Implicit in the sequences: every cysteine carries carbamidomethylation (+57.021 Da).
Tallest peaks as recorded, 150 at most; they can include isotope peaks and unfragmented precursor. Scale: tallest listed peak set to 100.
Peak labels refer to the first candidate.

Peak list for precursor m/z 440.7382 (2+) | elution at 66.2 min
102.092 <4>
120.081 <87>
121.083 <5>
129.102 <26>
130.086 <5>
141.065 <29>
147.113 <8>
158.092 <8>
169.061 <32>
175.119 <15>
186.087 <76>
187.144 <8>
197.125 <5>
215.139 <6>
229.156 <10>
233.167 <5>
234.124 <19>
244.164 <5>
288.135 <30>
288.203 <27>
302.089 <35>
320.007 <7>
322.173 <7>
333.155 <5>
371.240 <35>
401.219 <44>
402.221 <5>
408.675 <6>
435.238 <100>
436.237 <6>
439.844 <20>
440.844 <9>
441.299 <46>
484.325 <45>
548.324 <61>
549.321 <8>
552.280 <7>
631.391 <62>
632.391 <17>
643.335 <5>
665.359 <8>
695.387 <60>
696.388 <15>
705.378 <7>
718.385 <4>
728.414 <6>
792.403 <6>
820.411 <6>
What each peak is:
m/z 175.119: y1 +R
m/z 288.203: y2 +L
m/z 435.238: y3 +M[Oxidation]
m/z 548.324: y4 +I
m/z 695.387: y5 +F
m/z 186.087: b2 +AN
m/z 333.155: b3 +F
m/z 371.240: y3-CH4SO
m/z 484.325: y4-CH4SO
m/z 631.391: y5-CH4SO
m/z 792.403: y6-NH3
m/z 169.061: b2-NH3
m/z 158.092: a2
m/z 120.081: immonium F
m/z 121.083: immonium F 13C
m/z 436.237: y3 13C
m/z 632.391: y5-CH4SO 13C
m/z 696.388: y5 13C
Possible sequences:
  ANFIM[Oxidation]LR: 99%
Monoisotopic mass: 879.4637 Da
Residues whose order the peaks leave open: A1-N2

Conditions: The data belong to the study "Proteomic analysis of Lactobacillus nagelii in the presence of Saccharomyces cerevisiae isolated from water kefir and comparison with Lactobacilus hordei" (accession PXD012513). The sample: organism: Liquorilactobacillus hordei; strain: TMW 1.1822; material: whole culture cells; treatment: none (single culture); time: 10 hour; medium: water kefir medium. Protease: trypsin. Tandem mass spectra were obtained on Q Exactive HF by means of HCD fragmentation.